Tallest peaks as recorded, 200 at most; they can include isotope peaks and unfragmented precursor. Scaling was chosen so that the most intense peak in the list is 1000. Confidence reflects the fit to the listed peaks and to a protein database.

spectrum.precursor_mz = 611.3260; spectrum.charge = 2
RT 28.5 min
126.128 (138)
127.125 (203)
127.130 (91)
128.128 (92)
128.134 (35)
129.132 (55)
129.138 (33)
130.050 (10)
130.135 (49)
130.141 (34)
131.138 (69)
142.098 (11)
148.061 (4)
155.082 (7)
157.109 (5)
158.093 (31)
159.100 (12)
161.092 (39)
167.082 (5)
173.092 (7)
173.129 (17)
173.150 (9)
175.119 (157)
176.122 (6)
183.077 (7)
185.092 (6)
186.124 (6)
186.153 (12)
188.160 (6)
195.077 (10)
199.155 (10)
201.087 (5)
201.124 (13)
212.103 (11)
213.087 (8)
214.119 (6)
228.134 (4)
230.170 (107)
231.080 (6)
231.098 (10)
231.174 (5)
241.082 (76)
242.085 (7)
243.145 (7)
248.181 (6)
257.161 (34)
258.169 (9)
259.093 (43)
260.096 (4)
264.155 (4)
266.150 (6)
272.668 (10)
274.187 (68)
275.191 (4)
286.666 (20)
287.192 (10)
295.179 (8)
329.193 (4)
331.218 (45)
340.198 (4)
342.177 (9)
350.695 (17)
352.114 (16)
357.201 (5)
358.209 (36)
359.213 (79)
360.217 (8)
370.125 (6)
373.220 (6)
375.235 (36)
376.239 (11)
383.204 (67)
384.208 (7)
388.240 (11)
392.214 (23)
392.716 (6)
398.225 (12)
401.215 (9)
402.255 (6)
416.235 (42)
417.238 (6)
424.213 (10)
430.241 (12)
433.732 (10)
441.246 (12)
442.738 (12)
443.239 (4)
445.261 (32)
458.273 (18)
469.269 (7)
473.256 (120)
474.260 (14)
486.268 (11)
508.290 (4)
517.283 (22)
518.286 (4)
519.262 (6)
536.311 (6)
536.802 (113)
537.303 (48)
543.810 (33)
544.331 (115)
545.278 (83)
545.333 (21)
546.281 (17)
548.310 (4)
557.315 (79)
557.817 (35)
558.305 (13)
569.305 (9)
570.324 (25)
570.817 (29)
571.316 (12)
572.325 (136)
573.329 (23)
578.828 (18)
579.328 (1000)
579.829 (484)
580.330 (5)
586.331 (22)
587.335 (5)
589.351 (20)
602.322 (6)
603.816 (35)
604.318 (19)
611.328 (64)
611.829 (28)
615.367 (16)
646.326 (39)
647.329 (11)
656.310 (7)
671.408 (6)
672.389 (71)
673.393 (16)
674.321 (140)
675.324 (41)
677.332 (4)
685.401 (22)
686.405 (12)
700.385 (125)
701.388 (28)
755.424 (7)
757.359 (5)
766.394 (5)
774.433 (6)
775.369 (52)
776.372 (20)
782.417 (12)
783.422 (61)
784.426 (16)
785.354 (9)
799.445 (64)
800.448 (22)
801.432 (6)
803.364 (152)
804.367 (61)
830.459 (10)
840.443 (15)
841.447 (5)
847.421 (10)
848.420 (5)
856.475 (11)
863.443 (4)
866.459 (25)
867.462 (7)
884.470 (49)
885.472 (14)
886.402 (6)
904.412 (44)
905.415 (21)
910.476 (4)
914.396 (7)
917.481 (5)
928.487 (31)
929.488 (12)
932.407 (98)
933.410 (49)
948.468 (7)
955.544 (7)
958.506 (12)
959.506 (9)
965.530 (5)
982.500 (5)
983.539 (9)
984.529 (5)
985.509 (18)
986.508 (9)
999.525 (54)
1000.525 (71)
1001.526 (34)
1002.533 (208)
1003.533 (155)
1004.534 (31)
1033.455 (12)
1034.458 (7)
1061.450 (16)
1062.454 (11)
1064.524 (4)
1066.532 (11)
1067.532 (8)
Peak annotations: [(175.119, "y1 +R"), (274.187, "y2 +V"), (375.235, "y3 +T"), (863.443, "y7"), (359.213, "b1 +(tmt)-E"), (473.256, "b2 +N"), (572.325, "b3 +V"), (700.385, "b4 +Q"), (847.421, "b5 +M(ox)"), (948.468, "b6 +T"), (157.109, "y1-H2O"), (158.093, "y1-NH3"), (257.161, "y2-NH3"), (358.209, "y3-NH3"), (458.273, "y4-CH4SO"), (586.331, "y5-CH4SO"), (685.401, "y6-CH4SO"), (799.445, "y7-CH4SO"), (783.422, "b5-CH4SO"), (884.470, "b6-CH4SO"), (983.539, "b7-CH4SO"), (331.218, "a1"), (445.261, "a2"), (544.331, "a3"), (672.389, "a4"), (579.328, "prec-CH4SO^2"), (602.322, "prec-H2O^2"), (611.328, "prec^2"), (342.177, "internal NVQ"), (230.170, "cleaved tag"), (126.128, "reporter"), (127.125, "reporter"), (127.130, "reporter"), (128.128, "reporter"), (128.134, "reporter"), (129.132, "reporter"), (129.138, "reporter"), (130.135, "reporter"), (130.141, "reporter"), (131.138, "reporter"), (176.122, "y1 isotope"), (231.174, "cleaved tag isotope"), (275.191, "y2 isotope"), (360.217, "b1 isotope"), (376.239, "y3 isotope"), (474.260, "b2 isotope"), (545.333, "a3 isotope"), (573.329, "b3 isotope"), (579.829, "prec-CH4SO^2 isotope"), (580.330, "prec-CH4SO^2 2nd isotope"), (587.335, "y5-CH4SO isotope"), (611.829, "prec^2 isotope"), (673.393, "a4 isotope"), (686.405, "y6-CH4SO isotope"), (701.388, "b4 isotope"), (784.426, "b5-CH4SO isotope"), (800.448, "y7-CH4SO isotope"), (848.420, "b5 isotope"), (885.472, "b6-CH4SO isotope")]
First choice: (tmt)-ENVQM(ox)TVR
Conf.: secure
Modifications: a TMT 6/10/11-plex tag on the N-terminus and oxidation on M5 | Precursor error: -1.0 ppm | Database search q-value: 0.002 | Organism: Drosophila melanogaster | Measured neutral mass: 1220.637 Da | Residues the ladder does not order: none

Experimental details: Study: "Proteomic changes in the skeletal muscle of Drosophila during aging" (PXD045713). Sample origin: Drosophila melanogaster. Enzyme used for proteolysis: trypsin. Spectra were recorded on Orbitrap Fusion using HCD fragmentation.